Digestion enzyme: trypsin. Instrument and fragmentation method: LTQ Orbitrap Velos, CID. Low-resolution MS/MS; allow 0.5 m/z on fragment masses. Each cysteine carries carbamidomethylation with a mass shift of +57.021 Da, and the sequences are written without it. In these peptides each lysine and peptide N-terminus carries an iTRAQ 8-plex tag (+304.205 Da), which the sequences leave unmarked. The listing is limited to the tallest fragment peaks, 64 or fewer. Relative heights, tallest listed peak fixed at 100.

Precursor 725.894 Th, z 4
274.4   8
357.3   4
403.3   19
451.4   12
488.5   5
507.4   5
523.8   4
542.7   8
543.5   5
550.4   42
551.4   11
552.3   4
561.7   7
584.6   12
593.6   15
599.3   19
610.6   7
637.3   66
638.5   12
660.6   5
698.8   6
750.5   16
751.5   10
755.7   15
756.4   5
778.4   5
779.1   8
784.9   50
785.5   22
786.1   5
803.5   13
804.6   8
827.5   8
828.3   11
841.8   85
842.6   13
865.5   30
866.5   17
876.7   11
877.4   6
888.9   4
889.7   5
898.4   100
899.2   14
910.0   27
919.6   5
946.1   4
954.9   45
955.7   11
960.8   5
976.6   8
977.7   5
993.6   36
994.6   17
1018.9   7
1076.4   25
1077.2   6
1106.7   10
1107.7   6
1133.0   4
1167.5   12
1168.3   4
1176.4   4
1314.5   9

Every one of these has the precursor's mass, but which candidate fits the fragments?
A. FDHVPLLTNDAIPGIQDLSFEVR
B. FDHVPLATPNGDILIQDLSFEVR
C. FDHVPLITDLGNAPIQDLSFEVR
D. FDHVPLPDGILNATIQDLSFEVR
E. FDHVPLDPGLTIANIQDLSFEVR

The answer is B, FDHVPLATPNGDILIQDLSFEVR.

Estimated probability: 90%
Fragment assignments: y2 at 274.4 | y3 at 403.3 | b6^2 at 507.4 | y4 at 550.4 | y4 13C at 551.4 | b8^2 at 593.6 | y10^2 at 610.6 | y5 at 637.3 | y5 13C at 638.5 | y6 at 750.5 | y6 13C at 751.5 | y21^3 at 779.1 | b12^2 at 784.9 | b4 at 803.5 | b4 13C at 804.6 | b13^2 at 841.8 | y7 at 865.5 | y7 13C at 866.5 | b14^2 at 898.4 | b15^2 at 954.9 | y8-NH3 at 976.6 | y8-NH3 13C at 977.7 | y8 at 993.6 | y8 13C at 994.6 | b16^2 at 1018.9 | b17^2 at 1076.4 | y9 at 1106.7 | y9 13C at 1107.7 | b18^2 at 1133.0 | b19-H2O^2 or y21^2 at 1167.5 | b19^2 at 1176.4 | b21^2 at 1314.5